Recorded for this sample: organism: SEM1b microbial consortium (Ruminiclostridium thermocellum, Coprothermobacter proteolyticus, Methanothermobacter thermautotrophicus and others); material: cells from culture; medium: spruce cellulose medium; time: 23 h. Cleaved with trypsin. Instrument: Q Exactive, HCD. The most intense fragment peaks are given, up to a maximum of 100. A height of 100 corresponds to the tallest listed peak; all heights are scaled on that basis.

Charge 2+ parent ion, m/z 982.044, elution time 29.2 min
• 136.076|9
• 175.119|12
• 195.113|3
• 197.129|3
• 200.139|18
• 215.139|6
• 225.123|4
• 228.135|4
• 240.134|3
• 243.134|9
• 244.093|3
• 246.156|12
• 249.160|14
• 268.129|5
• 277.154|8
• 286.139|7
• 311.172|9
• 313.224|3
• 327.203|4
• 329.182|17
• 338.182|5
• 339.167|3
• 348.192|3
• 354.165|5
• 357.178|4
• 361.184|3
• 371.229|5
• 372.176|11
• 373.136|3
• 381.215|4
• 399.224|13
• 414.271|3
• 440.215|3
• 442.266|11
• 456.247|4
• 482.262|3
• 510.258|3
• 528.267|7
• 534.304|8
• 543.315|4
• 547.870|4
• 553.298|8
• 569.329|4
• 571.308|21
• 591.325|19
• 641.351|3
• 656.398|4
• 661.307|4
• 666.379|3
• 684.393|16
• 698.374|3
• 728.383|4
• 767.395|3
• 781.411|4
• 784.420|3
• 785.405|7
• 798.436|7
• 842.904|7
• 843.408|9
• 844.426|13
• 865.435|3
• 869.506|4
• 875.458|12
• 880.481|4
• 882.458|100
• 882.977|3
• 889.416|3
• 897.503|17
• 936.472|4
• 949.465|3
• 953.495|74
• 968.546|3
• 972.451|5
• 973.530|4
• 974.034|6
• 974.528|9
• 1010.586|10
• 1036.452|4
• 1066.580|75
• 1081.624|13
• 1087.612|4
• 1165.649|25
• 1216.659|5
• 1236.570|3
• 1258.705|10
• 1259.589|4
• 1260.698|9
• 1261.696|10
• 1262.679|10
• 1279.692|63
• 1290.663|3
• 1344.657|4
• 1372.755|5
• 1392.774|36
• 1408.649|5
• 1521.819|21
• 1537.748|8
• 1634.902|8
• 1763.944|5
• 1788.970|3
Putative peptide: AKELEINVIAPGHGPVYR (almost certain, 99%)
Modifications: none
Formula: C89H143N25O25
Monoisotopic mass: 1962.0687 Da
Explained intensity: 74%
Protein: Beta-lactamase domain protein (Cthe_1485, A3DFI5)
Residues: 227-244
Organism: Acetivibrio thermocellus
Measured neutral mass: 1962.073 Da
Fragment assignments: immonium Y = 136.076, y(1) = 175.119, internal-PV = 197.129, b(2) = 200.139, internal-EL-28 = 215.139, internal-EL-18 = 225.123, internal-IN = 228.135, internal-EL = 243.134, b(3)-18 = 311.172, internal-INV = 327.203, b(3) = 329.182, y(2) = 338.182, internal-EIN-18 = 339.167, internal-ELE-18 = 354.165, internal-EIN = 357.178, internal-KEL = 371.229, internal-ELE = 372.176, a(4) = 414.271, b(4) = 442.266, internal-EINV = 456.247, y(4) = 534.304, a(5) = 543.315, b(5)-18 = 553.298, b(5) = 571.308, y(5) = 591.325, a(6) = 656.398, b(6)-18 = 666.379, b(6) = 684.393, y(6) = 728.383, b(7)-17 = 781.411, y(7) = 785.405, b(7) = 798.436, y(8)-17 = 865.435, a(8) = 869.506, b(8)-17 = 880.481, y(8) = 882.458, b(8) = 897.503, y(9)-17 = 936.472, y(9) = 953.495, precursor-17^2 = 973.530, precursor-17^2+i = 974.034, precursor-17^2+2i = 974.528, b(9) = 1010.586, y(10) = 1066.580, b(10) = 1081.624, y(11) = 1165.649, y(12) = 1279.692, b(13) = 1372.755, y(13) = 1392.774, y(14) = 1521.819, y(15) = 1634.902, y(16) = 1763.944, b(17) = 1788.970